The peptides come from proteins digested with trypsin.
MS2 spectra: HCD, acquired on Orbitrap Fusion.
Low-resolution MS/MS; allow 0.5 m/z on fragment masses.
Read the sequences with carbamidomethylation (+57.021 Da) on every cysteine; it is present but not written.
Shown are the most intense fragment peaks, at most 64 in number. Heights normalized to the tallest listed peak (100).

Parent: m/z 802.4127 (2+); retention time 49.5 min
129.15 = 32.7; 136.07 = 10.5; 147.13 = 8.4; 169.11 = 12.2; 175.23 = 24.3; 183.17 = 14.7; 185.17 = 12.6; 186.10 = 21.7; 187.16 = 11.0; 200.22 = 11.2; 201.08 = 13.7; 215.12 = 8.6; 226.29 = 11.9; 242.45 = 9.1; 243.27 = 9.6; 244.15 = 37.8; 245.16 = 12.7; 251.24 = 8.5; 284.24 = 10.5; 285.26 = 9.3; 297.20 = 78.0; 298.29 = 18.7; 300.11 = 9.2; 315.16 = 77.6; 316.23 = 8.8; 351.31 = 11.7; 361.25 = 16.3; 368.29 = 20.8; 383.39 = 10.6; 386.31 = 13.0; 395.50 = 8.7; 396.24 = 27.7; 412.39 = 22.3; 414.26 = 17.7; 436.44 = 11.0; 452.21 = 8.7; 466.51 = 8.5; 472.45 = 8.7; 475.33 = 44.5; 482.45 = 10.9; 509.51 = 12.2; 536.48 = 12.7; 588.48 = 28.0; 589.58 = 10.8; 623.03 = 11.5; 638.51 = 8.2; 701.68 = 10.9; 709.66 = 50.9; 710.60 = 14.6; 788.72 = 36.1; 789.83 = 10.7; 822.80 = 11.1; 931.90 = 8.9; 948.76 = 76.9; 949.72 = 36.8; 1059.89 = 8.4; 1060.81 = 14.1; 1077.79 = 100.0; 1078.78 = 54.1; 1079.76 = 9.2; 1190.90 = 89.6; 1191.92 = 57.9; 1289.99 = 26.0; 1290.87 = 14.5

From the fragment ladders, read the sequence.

Precursor neutral mass is 1602.811 Da (m/z 802.4127, charge state 2+).

From the C-terminus, the y series, with water plus one proton (19.018) as its origin:
y1 175.23: +156.21 = R
y ion 361.25: +186.02 = a gap, perhaps W, or A + D, or E + G, or S + V
y ion 475.33: +114.08 = N
y ion 588.48: +113.15 = L/I
y ion 701.68: +113.20 = L/I
y ion 788.72: +87.04 = S
y ion 948.76: +160.04 = C(+57.02)
y ion 1077.79: +129.03 = E
y ion 1190.90: +113.11 = L/I
y ion 1289.99: +99.09 = V
Going from the last y ion to the whole peptide (MH+): 313.83 = a gap, perhaps K/Q + W

b series, N-terminal residue first, counted from a proton (1.007):
b ion 315.16: +314.15 = a gap, perhaps K/Q + W
b ion 414.26: +99.10 = V

Partial sequence: (314.15 Da)VLECSLLN(186.02 Da)R. L is written for L/I.

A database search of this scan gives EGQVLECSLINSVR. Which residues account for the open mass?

314.15 Da is EGQ, whose residues add up to 314.123.
186.02 Da is SV, whose residues add up to 186.100.
Calculated mass 1602.804 Da; observed 1602.811 Da.

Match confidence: 0.99
Assigned peaks:
175.23 → y1 +R
361.25 → y3 +SV
475.33 → y4 +N
588.48 → y5 +I
701.68 → y6 +L
788.72 → y7 +S
948.76 → y8 +C
1077.79 → y9 +E
1190.90 → y10 +L
1289.99 → y11 +V
709.66 → y12^2+ +Q
315.16 → b3 +EGQ
414.26 → b4 +V
169.11 → b2-H2O
297.20 → b3-H2O
396.24 → b4-H2O
509.51 → b5-H2O
638.51 → b6-H2O
386.31 → a4
589.58 → y5 isotope
789.83 → y7 isotope
949.72 → y8 isotope
1078.78 → y9 isotope
1191.92 → y10 isotope
1290.87 → y11 isotope